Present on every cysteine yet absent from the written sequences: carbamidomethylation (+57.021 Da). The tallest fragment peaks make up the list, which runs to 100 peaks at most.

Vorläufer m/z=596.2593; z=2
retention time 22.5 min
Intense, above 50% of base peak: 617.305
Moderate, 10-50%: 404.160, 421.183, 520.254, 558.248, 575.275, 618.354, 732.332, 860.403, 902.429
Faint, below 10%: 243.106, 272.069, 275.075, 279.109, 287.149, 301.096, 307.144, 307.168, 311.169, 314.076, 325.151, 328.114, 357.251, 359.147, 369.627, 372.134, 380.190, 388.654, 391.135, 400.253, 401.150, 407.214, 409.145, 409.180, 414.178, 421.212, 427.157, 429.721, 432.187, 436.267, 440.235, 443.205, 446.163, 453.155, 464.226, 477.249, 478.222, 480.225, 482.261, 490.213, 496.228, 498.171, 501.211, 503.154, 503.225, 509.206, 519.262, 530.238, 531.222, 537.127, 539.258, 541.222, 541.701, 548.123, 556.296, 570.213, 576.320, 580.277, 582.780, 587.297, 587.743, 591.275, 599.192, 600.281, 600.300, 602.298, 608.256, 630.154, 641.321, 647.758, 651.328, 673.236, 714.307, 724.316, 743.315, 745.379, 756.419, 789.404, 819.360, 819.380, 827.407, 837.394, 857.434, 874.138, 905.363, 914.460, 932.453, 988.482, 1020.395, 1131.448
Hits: {"ECGIDPVNCK": "99%"}
Share of listed intensity explained: 37% | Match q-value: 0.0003 | Observed mass: 1190.504 Da
Assignments:
ion	m/z
y5	617.305
y6	732.332
y3	421.183
y4	520.254
y3-NH3	404.160
y8	902.429
y5-NH3	600.281
y8-NH3++	443.205
parent-NH3++	587.743
b2-H2O	272.069
int(PVN)	311.169
y2	307.144
y7-H2O	827.407
y4-NH3	503.225

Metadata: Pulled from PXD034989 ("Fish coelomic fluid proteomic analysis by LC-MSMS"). Digestion protease: trypsin. Analysis was carried out on timsTOF Pro.